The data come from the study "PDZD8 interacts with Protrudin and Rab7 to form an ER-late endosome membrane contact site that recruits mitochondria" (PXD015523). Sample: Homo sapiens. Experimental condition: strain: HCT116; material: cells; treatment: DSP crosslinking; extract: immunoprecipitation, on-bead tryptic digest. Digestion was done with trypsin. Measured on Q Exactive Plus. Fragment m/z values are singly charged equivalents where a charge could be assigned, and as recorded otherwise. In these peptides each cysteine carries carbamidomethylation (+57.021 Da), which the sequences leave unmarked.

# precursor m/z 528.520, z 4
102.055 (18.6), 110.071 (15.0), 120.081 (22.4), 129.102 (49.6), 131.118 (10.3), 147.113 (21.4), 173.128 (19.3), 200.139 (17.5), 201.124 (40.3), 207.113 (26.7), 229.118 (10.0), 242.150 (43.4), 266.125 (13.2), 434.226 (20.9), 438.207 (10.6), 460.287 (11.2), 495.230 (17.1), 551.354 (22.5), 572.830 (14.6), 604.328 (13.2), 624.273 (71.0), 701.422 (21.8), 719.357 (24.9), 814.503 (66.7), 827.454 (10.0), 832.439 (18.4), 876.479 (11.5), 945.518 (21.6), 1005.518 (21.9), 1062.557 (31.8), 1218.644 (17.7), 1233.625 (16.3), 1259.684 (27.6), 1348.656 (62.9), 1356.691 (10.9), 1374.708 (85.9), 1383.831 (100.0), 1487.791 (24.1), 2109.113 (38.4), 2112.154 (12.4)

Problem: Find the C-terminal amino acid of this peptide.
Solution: Lysine, i.e. K.

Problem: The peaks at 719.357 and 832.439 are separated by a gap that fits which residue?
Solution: With a residue mass of 113.084, leucine or isoleucine (L/I) matches the gap of 113.082.

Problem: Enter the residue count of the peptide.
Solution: The peptide is 20 residues long.

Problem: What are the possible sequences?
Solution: HQATGELDDAKIIDGLTGEK - 99%

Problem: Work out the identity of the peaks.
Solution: 1374.71 (y13), 624.27 (b6), 129.10 (y1-H2O), 1259.68 (y12), 719.36 (y7), 1487.79 (y14), 945.52 (y9), 147.11 (y1), 434.23 (y4), 102.06 (imm E), 832.44 (y8), 495.23 (b5), 110.07 (imm H), 572.83 (y11²⁺), 266.13 (b2), 604.33 (y6), 1356.69 (y13-H2O), 438.21 (b4)

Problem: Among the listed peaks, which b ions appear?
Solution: b2, b4, b5 and b6.

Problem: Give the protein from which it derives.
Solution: von Willebrand factor A domain-containing protein 8 (VWA8, A3KMH1), residues 1673 to 1692.